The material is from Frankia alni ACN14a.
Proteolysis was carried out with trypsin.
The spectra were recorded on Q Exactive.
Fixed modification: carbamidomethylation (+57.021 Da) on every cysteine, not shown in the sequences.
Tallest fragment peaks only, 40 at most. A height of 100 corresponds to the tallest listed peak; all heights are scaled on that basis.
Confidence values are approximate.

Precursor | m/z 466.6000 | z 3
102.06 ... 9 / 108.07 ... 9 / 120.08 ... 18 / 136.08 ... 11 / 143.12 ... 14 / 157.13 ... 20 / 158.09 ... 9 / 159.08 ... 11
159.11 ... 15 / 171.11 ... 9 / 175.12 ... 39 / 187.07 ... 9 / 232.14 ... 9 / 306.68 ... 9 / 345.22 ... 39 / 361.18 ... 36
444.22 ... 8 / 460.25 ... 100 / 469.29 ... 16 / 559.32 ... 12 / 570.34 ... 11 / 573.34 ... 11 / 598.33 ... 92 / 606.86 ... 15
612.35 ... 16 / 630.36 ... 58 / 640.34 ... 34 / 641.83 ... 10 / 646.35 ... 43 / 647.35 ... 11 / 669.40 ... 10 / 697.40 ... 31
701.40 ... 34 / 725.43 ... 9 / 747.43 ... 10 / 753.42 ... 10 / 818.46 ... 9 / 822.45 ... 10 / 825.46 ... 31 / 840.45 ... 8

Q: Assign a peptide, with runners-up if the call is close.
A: RLGAAEVAGIVGER, confident

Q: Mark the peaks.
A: 460.25 y4, 598.33 b6, 630.36 y6, 175.12 y1, 361.18 y3, 701.40 y7, 697.40 b7, 825.46 b9, 612.35 b13 2+, 469.29 b5, 143.12 internal LG-CO, 570.34 a6, 573.34 y5, 159.08 internal GE-CO, 669.40 a7, 171.11 internal LG, 187.07 internal GE, 102.06 immonium E, 306.68 y6-H2O 2+, 158.09 y1-NH3